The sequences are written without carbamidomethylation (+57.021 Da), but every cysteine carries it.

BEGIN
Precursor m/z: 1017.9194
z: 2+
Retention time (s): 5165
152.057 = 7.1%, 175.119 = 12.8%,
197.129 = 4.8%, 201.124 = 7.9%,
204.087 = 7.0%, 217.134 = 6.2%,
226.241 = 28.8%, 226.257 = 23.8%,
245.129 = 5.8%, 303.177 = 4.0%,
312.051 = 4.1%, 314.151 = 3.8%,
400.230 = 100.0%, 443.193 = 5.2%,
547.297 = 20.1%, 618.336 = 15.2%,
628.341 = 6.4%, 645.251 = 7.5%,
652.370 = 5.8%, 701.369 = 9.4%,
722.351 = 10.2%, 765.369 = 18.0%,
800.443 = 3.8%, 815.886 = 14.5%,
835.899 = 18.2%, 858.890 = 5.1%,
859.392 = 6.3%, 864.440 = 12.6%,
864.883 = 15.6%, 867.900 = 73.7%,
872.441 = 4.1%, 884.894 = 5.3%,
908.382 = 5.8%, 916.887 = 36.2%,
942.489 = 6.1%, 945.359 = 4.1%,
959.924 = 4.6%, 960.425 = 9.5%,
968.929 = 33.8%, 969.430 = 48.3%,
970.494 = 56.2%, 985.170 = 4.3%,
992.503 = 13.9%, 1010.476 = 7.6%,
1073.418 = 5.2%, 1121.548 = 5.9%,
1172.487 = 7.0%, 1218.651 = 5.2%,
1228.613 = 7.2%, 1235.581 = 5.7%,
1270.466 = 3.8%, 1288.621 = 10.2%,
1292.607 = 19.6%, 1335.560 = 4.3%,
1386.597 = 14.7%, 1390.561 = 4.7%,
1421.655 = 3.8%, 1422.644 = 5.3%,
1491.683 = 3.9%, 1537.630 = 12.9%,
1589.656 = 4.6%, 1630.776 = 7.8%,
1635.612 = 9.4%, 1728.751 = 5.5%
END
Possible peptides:
- SDPFS[+79.9663]EGNEQVM[+15.9949]AFPGAR (confidence 99%)
PTMs: phosphorylation on S5 and oxidation on M12 | Formula: C83H124N23O33PS | Theoretical neutral mass: 2033.8190 Da | Error: +2.6 ppm | Explained intensity: 61% | Bonds covered: 13 of 17 | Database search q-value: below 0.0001 | Neutral mass: 2033.824 Da
Annotated peaks: y1 = 175.12; internal PF-CO = 217.13; internal PF = 245.13; y3 = 303.18; y4 = 400.23; y5 = 547.30; y6 = 618.34; b6-H3PO4 = 645.25; y7-CH4SO = 701.37; y7 = 765.37; y8-CH4SO = 800.44; y8 = 864.44; y16-H3PO4^2+ = 867.90; y16-CH4SO^2+ = 884.89; y16-NH3^2+ = 908.38; y16^2+ = 916.89; b9-H3PO4 = 945.36; prec-H3PO4^2+ = 968.93; prec-H3PO4^2+ isotope = 969.43; y9 = 992.50; b10-H3PO4 = 1073.42; y10 = 1121.55; b11-H3PO4 = 1172.49; y12-CH4SO = 1228.61; y11 = 1235.58; b11 = 1270.47; y12 = 1292.61; b13-H3PO4 = 1390.56; y13 = 1421.66; b14-H3PO4 = 1537.63; b14 = 1635.61

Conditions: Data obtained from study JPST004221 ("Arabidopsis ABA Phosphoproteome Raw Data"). The sample derives from Arabidopsis thaliana. Experimental condition: strain: Col-0; genotype: wild type; material: root; treatment: abscisic acid (ABA); dose: 50 µM; time: 0 min; extract: phosphopeptide enrichment (HAMMOC). Proteolytic enzyme: trypsin. The mass spectrometer used was Q Exactive, with HCD as the fragmentation method.